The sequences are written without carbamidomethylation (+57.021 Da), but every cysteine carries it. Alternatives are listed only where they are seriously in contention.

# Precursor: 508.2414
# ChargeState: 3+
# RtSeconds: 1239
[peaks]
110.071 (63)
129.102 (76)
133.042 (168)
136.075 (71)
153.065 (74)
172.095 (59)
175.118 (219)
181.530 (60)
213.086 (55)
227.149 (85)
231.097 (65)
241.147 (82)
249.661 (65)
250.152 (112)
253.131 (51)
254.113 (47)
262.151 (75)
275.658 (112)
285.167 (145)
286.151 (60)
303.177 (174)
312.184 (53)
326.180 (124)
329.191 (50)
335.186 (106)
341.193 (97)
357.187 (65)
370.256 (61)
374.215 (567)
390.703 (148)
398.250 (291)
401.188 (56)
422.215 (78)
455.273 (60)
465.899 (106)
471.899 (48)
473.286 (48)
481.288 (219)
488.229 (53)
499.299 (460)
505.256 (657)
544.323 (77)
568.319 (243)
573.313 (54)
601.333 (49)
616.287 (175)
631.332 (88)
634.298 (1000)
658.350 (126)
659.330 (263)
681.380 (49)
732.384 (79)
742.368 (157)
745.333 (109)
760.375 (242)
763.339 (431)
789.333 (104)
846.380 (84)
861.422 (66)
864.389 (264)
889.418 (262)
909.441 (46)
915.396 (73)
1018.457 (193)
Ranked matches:
1. RQLTCTEEMAQR (very strong, 99%)
PTMs: only the fixed ones; Formula: C59H103N21O22S2; Calculated mass: 1521.7028 Da; Share of listed intensity explained: 73%; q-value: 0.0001; Protein: Na(+)/H(+) exchange regulatory cofactor NHE-RF2 (NHERF2, Q15599); Stretches of unproven order: R1-Q2
Peaks accounted for:
* 133.042 = immonium C(cam)
* 175.118 = y(1)
* 213.086 = internal-TE-H2O
* 231.097 = internal-TE
* 241.147 = b(4)-H2O(2+)
* 250.152 = b(4)(2+)
* 253.131 = y(4)(2+)
* 285.167 = b(2)
* 286.151 = y(2)-NH3
* 303.177 = y(2)
* 357.187 = y(3)-NH3
* 370.256 = a(3)
* 374.215 = y(3)
* 398.250 = b(3)
* 481.288 = b(4)-H2O
* 488.229 = y(4)-NH3
* 499.299 = b(4)
* 505.256 = y(4)
* 616.287 = y(5)-H2O
* 631.332 = a(5)
* 634.298 = y(5)
* 659.330 = b(5)
* 732.384 = a(6)
* 742.368 = b(6)-H2O
* 745.333 = y(6)-H2O
* 760.375 = b(6)
* 763.339 = y(6)
* 846.380 = y(7)-H2O
* 861.422 = a(7)
* 864.389 = y(7)
* 889.418 = b(7)
* 1018.457 = b(8)

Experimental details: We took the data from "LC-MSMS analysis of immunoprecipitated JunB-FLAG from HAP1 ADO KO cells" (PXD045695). In terms of species, the sample is from Homo sapiens. Recorded for this sample: strain: HAP1; material: cells; genotype: ADO knockout, transfected with JUNB-FLAG plasmid; health: chronic myelogenous leukemia derived cell line; treatment: non-targeting control siRNA; dose: 25 nM siRNA; medium: IMDM; extract: JUNB-FLAG immunoprecipitation (Flag-Trap), Arg-C digest. The spectra come from Orbitrap Eclipse, and fragmentation was by HCD.